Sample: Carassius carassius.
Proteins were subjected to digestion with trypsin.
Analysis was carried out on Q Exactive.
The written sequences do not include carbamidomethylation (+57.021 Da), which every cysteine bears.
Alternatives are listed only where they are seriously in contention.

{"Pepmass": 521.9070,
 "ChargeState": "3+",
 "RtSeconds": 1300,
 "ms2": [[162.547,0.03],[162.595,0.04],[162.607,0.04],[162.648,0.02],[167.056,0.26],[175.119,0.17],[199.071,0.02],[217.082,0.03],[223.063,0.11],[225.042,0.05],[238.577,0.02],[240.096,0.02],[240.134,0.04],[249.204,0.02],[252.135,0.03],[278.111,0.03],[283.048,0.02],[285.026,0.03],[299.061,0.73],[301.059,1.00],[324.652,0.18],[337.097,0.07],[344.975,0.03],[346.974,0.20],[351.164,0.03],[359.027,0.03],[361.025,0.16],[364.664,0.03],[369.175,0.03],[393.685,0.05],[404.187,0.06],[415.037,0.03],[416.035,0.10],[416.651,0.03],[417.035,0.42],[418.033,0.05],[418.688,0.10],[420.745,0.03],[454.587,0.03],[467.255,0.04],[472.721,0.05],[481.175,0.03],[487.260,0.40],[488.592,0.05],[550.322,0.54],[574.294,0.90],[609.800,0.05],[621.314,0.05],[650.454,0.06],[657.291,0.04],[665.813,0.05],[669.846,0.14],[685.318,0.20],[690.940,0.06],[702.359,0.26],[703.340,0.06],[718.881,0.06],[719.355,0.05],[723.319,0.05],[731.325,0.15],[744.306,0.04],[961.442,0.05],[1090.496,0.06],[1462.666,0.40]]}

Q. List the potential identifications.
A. TN[Deamidated]EKEQMQGLNDR, probability 98%

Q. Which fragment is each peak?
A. 175.119 (y1), 199.071 (b2-H2O), 217.082 (b2), 404.187 (y3), 472.721 (y8-NH3++), 574.294 (y5), 609.800 (y10++), 665.813 (y11-NH3++), 685.318 (y6-NH3), 702.359 (y6), 723.319 (y12-NH3++), 731.325 (b6), 961.442 (y8), 1090.496 (y9), 1462.666 (y12)

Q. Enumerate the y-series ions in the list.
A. y1, y3, y5, y6, y8, y9, y10 and y12.

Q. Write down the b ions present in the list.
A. b2 and b6.